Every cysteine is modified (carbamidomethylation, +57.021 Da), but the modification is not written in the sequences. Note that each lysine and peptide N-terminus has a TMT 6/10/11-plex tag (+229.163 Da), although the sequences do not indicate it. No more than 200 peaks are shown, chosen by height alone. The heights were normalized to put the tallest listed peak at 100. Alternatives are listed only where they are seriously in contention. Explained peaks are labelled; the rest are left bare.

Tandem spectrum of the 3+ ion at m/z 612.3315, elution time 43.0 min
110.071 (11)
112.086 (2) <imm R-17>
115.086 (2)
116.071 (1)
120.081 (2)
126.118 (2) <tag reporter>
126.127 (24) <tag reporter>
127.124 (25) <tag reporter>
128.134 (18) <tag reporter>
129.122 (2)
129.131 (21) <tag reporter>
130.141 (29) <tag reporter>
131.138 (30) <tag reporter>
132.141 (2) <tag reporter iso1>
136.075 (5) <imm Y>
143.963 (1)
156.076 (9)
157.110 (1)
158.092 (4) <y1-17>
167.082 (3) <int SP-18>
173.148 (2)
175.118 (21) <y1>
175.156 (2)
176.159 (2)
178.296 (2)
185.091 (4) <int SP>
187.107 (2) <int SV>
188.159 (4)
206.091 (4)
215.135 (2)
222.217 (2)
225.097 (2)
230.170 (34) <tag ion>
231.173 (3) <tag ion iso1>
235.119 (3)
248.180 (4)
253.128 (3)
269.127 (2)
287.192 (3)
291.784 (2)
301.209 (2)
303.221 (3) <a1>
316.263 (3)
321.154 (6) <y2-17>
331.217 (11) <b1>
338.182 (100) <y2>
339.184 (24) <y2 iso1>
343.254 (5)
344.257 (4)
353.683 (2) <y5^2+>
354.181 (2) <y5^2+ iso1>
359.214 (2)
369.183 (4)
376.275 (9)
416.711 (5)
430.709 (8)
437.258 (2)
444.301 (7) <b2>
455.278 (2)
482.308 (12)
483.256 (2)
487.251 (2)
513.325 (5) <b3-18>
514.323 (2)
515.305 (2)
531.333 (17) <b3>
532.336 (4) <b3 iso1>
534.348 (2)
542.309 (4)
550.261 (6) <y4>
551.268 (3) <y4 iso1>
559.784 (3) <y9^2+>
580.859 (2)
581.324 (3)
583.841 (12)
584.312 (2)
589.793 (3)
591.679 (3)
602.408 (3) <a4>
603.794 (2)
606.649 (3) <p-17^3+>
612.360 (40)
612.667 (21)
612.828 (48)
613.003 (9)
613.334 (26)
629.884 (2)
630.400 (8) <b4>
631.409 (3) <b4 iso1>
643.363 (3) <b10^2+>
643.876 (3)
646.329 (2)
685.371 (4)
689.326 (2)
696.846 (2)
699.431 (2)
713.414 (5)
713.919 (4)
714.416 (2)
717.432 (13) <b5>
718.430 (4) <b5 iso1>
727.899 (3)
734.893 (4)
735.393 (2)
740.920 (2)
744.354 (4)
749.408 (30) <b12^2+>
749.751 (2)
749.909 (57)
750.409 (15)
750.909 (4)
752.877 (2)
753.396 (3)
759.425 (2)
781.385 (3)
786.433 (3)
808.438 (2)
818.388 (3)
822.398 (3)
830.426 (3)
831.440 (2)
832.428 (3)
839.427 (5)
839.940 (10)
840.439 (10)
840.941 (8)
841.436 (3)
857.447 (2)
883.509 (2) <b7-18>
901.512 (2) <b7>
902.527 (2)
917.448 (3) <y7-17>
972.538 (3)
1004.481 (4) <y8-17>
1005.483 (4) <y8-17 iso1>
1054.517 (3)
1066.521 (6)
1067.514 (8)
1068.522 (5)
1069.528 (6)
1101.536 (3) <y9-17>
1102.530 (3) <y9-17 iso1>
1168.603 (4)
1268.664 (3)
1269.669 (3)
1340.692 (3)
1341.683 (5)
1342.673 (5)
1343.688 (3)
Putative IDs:
* TLSVSPSVERPDYR	99%
PTMs: only the fixed ones
Formula: C77[13C]4H132N21[15N]O26
Theoretical neutral mass: 1833.9788 Da
Mass error: -3.3 ppm
Backbone bonds with an ion: 10 of 13
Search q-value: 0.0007
Measured neutral mass: 1833.973 Da
Residues whose order the peaks leave open: P6-S7, V8-E9, P11-D12

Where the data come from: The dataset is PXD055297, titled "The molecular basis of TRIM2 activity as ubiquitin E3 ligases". The study covers Homo sapiens and Mus musculus. The proteins were cleaved with trypsin. Fragmentation = HCD.